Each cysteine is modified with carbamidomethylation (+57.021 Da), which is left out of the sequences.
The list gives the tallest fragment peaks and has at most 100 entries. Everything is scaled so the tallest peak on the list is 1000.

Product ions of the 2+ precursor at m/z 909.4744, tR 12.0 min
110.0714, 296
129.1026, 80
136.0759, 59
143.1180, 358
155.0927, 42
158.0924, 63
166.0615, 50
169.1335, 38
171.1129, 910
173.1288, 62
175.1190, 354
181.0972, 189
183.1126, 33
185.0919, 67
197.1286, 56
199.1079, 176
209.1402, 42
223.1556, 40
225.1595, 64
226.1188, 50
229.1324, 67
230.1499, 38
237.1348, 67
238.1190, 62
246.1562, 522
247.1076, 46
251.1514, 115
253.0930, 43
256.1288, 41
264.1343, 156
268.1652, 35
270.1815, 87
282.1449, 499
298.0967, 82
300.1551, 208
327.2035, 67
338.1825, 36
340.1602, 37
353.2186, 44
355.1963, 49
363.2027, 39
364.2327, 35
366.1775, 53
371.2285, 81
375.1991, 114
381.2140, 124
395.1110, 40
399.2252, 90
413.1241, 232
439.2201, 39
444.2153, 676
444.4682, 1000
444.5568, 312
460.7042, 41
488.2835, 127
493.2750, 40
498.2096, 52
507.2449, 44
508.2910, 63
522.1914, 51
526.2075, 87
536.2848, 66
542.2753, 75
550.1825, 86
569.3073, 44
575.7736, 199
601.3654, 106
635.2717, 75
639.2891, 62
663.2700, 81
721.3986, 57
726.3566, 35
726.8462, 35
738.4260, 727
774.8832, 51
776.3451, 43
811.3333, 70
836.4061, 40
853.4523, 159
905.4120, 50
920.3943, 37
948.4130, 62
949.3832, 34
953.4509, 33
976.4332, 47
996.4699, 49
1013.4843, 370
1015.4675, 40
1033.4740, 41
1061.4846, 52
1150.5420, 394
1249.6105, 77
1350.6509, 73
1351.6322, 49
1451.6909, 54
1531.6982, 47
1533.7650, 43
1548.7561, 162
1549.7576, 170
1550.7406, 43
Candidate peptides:
  VAVPTTVHCDHLIEAR, confident
Modified residues: only the fixed ones | Formula: C78H128N24O24S | Theoretical neutral mass: 1816.9254 Da | Mass error: +4.9 ppm | Bond coverage: 14 of 15 | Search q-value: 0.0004 | Measured neutral mass: 1816.934 Da | Stretches of unproven order: V1-A2
Assigned peaks:
* 175.1190 = y1
* 246.1562 = y2
* 375.1991 = y3
* 488.2835 = y4
* 601.3654 = y5
* 738.4260 = y6
* 853.4523 = y7
* 1013.4843 = y8
* 507.2449 = y8^2+
* 1150.5420 = y9
* 575.7736 = y9^2+
* 1249.6105 = y10
* 1350.6509 = y11
* 726.3566 = y12^2+
* 1548.7561 = y13
* 774.8832 = y13^2+
* 171.1129 = b2
* 270.1815 = b3
* 158.0924 = y1-NH3
* 229.1324 = y2-NH3
* 721.3986 = y6-NH3
* 143.1180 = a2
* 169.1335 = internal-VP-CO
* 181.0972 = internal-PT-H2O
* 197.1286 = internal-VP
* 199.1079 = internal-PT
* 209.1402 = internal-VH-CO
* 223.1556 = internal-HL-CO
* 237.1348 = internal-VH
* 251.1514 = internal-HL
* 253.0930 = internal-DH
* 268.1652 = internal-AVP
* 282.1449 = internal-PTT-H2O
* 298.0967 = internal-HC
* 300.1551 = internal-PTT
* 338.1825 = internal-TVH
* 364.2327 = internal-HLI
* 366.1775 = internal-DHL
* 399.2252 = internal-VPTT
* 413.1241 = internal-HCD
* 493.2750 = internal-HLIE
* 498.2096 = internal-TVHC
* 526.2075 = internal-CDHL
* 536.2848 = internal-PTTVH
* 550.1825 = internal-HCDH
* 110.0714 = imm(H)
* 1549.7576 = y13 isotope

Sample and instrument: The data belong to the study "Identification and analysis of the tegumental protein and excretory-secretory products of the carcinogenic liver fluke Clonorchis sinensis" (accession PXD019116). Species in the dataset: Rattus norvegicus and Clonorchis sinensis. Recorded for this sample: time: adult stage. The proteins had been digested by trypsin. The mass spectrometer was LTQ Orbitrap Elite.